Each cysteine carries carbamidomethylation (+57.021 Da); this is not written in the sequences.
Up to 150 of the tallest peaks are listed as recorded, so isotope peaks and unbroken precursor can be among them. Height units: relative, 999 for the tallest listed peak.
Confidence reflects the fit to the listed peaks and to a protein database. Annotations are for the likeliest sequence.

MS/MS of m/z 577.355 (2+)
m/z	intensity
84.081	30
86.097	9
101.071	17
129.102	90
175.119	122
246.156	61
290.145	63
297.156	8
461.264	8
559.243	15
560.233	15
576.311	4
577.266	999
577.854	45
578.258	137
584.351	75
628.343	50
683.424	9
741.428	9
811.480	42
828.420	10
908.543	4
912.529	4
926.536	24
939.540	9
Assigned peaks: 175.119 -> y1 +R | 246.156 -> y2 +A | 628.343 -> y6 | 741.428 -> y7 +L | 926.536 -> y9 +GK | 908.543 -> b9 | 84.081 -> immonium K-NH3 | 86.097 -> immonium L/I
Proposed peptide: KVGKLPGLDAR (very strong, 99%)
Modifications: none; Calculated monoisotopic mass: 1152.6979 Da; Explained intensity: 17%; Cleavages seen: 5 of 10

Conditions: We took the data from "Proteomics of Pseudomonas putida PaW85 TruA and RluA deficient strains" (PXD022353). Organism of origin: Pseudomonas putida KT2440. Sample conditions: strain: PaW85 (KT2440 isogenic); material: whole cells; genotype: wild type; medium: M9 glucose + casamino acids; time: mid-log phase. Digestion: trypsin. Instrument | LTQ Orbitrap XL.